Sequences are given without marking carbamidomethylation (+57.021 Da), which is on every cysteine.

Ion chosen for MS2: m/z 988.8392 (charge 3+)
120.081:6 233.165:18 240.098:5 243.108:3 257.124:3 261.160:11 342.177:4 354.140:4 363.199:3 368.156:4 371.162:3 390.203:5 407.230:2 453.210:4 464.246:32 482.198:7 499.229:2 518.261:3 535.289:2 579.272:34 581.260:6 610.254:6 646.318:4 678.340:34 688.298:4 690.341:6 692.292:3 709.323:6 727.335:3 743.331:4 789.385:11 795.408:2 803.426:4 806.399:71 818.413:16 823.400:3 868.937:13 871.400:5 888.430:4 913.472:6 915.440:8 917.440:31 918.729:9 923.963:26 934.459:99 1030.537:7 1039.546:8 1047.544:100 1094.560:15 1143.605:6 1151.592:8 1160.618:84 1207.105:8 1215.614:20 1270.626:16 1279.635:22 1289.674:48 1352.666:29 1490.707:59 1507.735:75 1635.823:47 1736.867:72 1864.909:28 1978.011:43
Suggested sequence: FLEQQNQVLQTKW[Dioxidation]ELLQQVDTSTR 90%
Intensity explained: 89% | Cleavages seen: 19 of 23 | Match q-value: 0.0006 | Organism: Homo sapiens | Observed mass: 2963.496 Da | Order not fixed by the main ion series: F1-L2, N6-Q7, S22-R24
Interpreted peaks: 120.081: imm. F; 233.165: a2; 243.108: int QN; 257.124: int QQ; 261.160: b2; 342.177: int NQV; 363.199: y3; 390.203: b3; 464.246: y4; 518.261: b4; 579.272: y5; 646.318: b5; 678.340: y6; 743.331: b6-NH3; 789.385: y7-NH3; 806.399: y7; 818.413: y13²⁺; 868.937: y14²⁺; 871.400: b7-NH3; 888.430: b7; 917.440: y8-NH3; 923.963: y15-H2O²⁺; 934.459: y8; 1047.544: y9; 1094.560: y18-NH3²⁺; 1143.605: y10-NH3; 1151.592: y19-NH3²⁺; 1160.618: y10; 1215.614: y20-NH3²⁺; 1279.635: y21-NH3²⁺; 1289.674: y11; 1352.666: y22²⁺; 1490.707: y12-NH3; 1507.735: y12; 1635.823: y13; 1736.867: y14; 1864.909: y15; 1978.011: y16

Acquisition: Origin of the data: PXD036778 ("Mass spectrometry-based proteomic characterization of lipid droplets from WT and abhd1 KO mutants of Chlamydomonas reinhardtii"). Sampled organism(s): Chlamydomonas reinhardtii. Lipid droplets were isolated from nitrogen-starved Chlamydomonas reinhardtii wild type and two abhd1 insertional knockout mutants. Label-free proteomics compares the LD protein composition between the mutants and wild type, with three replicates each. Conditions of this sample: material: isolated lipid droplets; treatment: nitrogen starvation; genotype: abhd1-2 knockout. Proteolysis was carried out with trypsin. Instrument for these spectra: Q Exactive HF.